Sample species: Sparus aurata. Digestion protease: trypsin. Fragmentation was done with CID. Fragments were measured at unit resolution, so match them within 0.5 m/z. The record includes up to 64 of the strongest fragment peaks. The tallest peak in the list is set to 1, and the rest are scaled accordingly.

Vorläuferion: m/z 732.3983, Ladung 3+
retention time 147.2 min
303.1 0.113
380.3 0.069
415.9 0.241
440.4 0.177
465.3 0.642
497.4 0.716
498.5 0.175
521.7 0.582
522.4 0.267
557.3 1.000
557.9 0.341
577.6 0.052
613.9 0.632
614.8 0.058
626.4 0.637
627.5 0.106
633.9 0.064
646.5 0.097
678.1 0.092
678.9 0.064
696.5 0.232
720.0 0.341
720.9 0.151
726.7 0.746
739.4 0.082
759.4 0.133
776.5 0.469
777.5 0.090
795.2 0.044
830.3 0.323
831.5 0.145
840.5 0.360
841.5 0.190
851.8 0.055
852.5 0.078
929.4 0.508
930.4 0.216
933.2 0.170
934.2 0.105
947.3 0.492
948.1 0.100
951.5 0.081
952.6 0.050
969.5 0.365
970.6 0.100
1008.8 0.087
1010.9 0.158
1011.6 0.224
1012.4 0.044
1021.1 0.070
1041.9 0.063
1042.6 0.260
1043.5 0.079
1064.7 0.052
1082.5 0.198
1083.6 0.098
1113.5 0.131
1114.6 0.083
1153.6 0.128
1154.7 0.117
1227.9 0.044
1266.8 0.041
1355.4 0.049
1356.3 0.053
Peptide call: [+229.1629]-SEAEIAVIALETLEGHQR
Probability: 0.99
Modified residues: a TMT 6/10/11-plex tag on the N-terminus | Calculated monoisotopic mass: 2194.1797 Da | Matched intensity: 70% | Bond coverage: 13 of 17 | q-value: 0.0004 | Organism: Sparus aurata | Measured neutral mass: 2194.173 Da | Residues the ladder does not order: S1-E4, Q17-R18
Peak assignments: {"y2": 303.1, "y3": 440.4, "y4": 497.4, "y5": 626.4, "y6": 739.4, "y7": 840.5, "y8": 969.5, "y9": 1082.5, "y10": 1153.6, "y10(2+)": 577.6, "y11": 1266.8, "y11(2+)": 633.9, "b4": 646.5, "b5": 759.4, "b6": 830.3, "b6(2+)": 415.9, "b7": 929.4, "b8": 1042.6, "b9(2+)": 557.3, "b10(2+)": 613.9, "b16(2+)": 947.3, "y8-H2O": 951.5, "y9-H2O": 1064.7, "b12-H2O(2+)": 720.0, "b13-H2O(2+)": 776.5, "precursor-H2O(3+)": 726.7, "y4 13C": 498.5, "y5 13C": 627.5, "b6 13C": 831.5, "y7 13C": 841.5, "b7 13C": 930.4, "y8-H2O 13C": 952.6, "y8 13C": 970.6, "b8 13C": 1043.5, "y9 13C": 1083.6, "y10 13C": 1154.7}